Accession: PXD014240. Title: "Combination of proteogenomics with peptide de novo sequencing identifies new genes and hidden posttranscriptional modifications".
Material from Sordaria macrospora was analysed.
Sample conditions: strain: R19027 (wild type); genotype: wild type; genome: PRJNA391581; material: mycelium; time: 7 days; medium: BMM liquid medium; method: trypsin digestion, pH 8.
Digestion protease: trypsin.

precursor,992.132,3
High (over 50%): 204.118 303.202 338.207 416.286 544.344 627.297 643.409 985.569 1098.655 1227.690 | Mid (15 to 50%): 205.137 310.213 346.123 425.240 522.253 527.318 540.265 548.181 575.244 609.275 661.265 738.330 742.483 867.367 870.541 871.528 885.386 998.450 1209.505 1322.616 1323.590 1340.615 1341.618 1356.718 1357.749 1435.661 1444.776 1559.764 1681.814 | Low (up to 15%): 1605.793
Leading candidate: AM[Oxidation]DGLANPYFAMAAVLLSGIHGYM[Oxidation]DGEK
Confidence: 0.55
Also possible: something unlisted (confidence 0.45)
Precursor neutral mass: 2973.374 Da
Identified fragments:
b6 575.244
y11 1209.505
y12 1322.616
b26-NH3²⁺ 1341.618
y13 1435.661
y15 1605.793